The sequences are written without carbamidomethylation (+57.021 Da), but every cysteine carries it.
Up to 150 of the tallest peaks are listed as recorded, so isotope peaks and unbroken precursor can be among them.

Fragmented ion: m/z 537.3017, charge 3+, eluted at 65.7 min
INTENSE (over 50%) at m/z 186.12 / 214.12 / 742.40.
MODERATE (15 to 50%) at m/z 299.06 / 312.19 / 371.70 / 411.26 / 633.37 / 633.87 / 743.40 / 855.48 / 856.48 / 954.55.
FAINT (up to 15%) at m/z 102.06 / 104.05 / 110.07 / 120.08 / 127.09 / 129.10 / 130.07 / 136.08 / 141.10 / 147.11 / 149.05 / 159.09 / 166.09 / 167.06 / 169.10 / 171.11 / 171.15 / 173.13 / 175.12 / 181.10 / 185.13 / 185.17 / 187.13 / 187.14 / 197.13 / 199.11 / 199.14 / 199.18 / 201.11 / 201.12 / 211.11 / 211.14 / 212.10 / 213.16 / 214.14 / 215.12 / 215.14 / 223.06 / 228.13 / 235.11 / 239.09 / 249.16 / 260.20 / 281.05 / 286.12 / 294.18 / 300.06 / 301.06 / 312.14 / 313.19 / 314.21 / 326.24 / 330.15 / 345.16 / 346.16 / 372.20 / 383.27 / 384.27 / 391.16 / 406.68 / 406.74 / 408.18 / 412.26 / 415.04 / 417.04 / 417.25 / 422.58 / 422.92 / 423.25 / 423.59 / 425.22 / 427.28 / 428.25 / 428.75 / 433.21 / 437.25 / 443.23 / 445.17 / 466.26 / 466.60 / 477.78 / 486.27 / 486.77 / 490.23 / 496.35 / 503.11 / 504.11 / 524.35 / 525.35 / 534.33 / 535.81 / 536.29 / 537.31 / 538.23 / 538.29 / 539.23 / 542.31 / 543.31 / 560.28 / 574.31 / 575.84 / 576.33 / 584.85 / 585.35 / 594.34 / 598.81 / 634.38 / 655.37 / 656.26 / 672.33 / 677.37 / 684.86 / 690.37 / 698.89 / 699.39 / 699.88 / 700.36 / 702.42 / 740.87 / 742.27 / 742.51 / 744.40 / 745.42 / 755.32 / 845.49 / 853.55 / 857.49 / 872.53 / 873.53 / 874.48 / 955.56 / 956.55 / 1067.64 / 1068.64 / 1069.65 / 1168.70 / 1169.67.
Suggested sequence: NVMPTLVIPAHYVR
Probability correct: 99%
Runners-up: none
Mods: none; Theoretical neutral mass: 1608.8810 Da; Mass error: +1.4 ppm; Explained intensity: 75%; Bonds covered: 10 of 13; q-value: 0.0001; Protein match: Family with sequence similarity 171, member A2 (Fam171a2, D3ZT47); Protein positions: 534-547; Organism: Rattus norvegicus
Assignments: M immonium (104.05) | H immonium (110.07) | Y immonium (136.08) | int. PA-CO (141.10) | int. PA (169.10) | int. PT-CO (171.11) | y1 (175.12) | int. PT-H2O (181.10) | int. LV-CO (185.17) | a2 (186.12) | a2 isotope (187.13) | int. TL-CO (187.14) | int. TL-H2O (197.13) | int. PT (199.11) | int. IP (211.14) | int. LV (213.16) | b2 (214.12) | b2 isotope (215.12) | int. TL (215.14) | int. PTL-H2O (294.18) | int. MPT-H2O (312.14) | int. PTL (312.19) | int. PTL isotope (313.19) | int. TLV (314.21) | int. LVI (326.24) | int. MPT (330.15) | b3 (345.16) | b3 isotope (346.16) | y6++ (371.70) | y6++ isotope (372.20) | int. PTLV (411.26) | int. PTLV isotope (412.26) | y11+++ (422.58) | y11+++ isotope (422.92) | y11+++ 2nd isotope (423.25) | y11+++ 3rd isotope (423.59) | y7++ (428.25) | y7++ isotope (428.75) | y3 (437.25) | int. MPTL (443.23) | y12+++ (466.26) | y12+++ isotope (466.60) | y8++ (477.78) | int. PTLVI (524.35) | int. PTLVI isotope (525.35) | y9++ (534.33) | y4 (574.31) | y10-H2O++ (575.84) | y10-NH3++ (576.33) | y10++ (584.85) | y10++ isotope (585.35) | y11++ (633.37) | y11++ isotope (633.87) | y11++ 2nd isotope (634.38) | y12-NH3++ (690.37) | y12++ (698.89) | y12++ isotope (699.39) | y12++ 2nd isotope (699.88) | y6 (742.40) | y6 isotope (743.40) | y6 2nd isotope (744.40) | y7 (855.48) | y7 isotope (856.48) | y7 2nd isotope (857.49) | y8 (954.55) | y8 isotope (955.56) | y9 (1067.64) | y9 isotope (1068.64) | y9 2nd isotope (1069.65) | y10 (1168.70)

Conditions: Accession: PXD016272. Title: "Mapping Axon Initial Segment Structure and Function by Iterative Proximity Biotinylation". Derived from Rattus norvegicus. Recorded for this sample: strain: Sprague-Dawley; material: primary hippocampal neurons; extract: streptavidin pull-down of biotinylated proteins. Cleavage enzyme: trypsin. Method used for fragmentation: HCD.